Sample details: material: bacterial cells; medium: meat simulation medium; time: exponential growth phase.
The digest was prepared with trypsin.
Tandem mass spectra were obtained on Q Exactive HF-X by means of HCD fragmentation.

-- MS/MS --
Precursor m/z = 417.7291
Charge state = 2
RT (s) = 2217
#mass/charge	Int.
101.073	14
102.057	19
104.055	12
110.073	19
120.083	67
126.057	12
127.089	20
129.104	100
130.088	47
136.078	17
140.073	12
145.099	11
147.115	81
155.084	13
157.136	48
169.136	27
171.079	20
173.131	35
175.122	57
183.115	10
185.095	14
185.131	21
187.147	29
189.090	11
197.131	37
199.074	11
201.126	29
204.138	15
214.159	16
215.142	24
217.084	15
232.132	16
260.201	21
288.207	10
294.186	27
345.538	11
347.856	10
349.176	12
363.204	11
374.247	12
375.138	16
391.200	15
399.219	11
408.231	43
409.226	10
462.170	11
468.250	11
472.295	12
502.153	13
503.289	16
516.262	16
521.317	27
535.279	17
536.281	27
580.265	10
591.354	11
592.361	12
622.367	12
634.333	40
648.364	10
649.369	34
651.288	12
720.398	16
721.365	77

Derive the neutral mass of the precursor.
The value is 833.444 Da, the product of (m/z − 1.00728) and 2.

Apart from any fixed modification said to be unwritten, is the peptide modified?
No, none to report.

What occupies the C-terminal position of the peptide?
It is lysine (K).

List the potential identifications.
LSMENIK (99%)

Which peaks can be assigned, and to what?
y1-H2O = 129.104, y1 = 147.115, y6 = 721.365, y1-NH3 = 130.088, y5 = 634.333, a2 = 173.131, b2 = 201.126, y2 = 260.201, immonium E = 102.057, y4 = 503.289, internal-MEN = 375.138, y3 = 374.247, immonium M = 104.055, internal-SMEN = 462.170, b2-H2O = 183.115